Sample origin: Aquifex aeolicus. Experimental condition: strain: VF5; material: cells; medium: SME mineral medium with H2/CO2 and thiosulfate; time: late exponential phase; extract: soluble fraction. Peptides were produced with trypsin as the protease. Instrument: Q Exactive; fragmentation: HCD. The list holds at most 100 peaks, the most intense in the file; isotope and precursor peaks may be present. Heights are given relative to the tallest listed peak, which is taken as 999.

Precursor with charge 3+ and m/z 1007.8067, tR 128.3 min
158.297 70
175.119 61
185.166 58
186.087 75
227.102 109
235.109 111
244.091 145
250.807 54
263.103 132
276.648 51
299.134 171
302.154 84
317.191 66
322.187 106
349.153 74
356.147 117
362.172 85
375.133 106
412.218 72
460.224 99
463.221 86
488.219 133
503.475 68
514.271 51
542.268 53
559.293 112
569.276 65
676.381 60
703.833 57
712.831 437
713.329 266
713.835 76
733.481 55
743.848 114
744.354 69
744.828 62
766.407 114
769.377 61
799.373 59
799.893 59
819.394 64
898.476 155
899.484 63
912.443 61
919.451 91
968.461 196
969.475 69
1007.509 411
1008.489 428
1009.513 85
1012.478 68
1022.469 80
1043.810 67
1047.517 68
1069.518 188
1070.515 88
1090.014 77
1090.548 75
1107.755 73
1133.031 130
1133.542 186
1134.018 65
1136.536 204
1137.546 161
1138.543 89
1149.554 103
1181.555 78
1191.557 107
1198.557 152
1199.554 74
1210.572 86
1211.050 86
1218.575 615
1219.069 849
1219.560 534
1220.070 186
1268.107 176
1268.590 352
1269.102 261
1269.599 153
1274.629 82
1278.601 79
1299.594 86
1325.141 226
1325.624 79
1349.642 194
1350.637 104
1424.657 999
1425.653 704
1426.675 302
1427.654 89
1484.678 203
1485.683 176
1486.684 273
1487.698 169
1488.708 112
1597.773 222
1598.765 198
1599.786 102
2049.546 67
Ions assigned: y1 at 175.119; y2 at 322.187; y6 at 766.407; y9 at 1069.518; y10 at 1198.557; y12 at 1424.657; y12^2 at 712.831; y13^2 at 769.377; b2 at 263.103; b3 at 362.172; b4 at 463.221; b11 at 1136.536; b12 at 1299.594; b14 at 1484.678; b15 at 1597.773; b17^2 at 912.443; y12-H2O^2 at 703.833; b5-H2O at 542.268; a2 at 235.109; YGQ internal at 349.153; PEE internal at 356.147; y12^2 iso1 at 713.329; y12^2 iso2 at 713.835; y9 iso1 at 1070.515; b11 iso1 at 1137.546; b11 iso2 at 1138.543; y10 iso1 at 1199.554; y12 iso1 at 1425.653; b14 iso1 at 1485.683; b14 iso2 at 1486.684; b14 iso3 at 1487.698; b15 iso1 at 1598.765
Proposed peptide: DFVTPHPSSPAYGQLPEETSDETTIFR
Confidence: confident
Also possible: none
Modified residues: none; Chemical formula: C134H197N33O47; Error: -1.9 ppm; Bond coverage: 12 of 26; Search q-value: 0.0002; Source protein: ADP-ribosylglycohydrolase (draG, O66816); Species: Aquifex aeolicus; Order not fixed by the main ion series: D1-F2, P5-A11, G13-Q14, P16-E17, T19-D21, E22-I25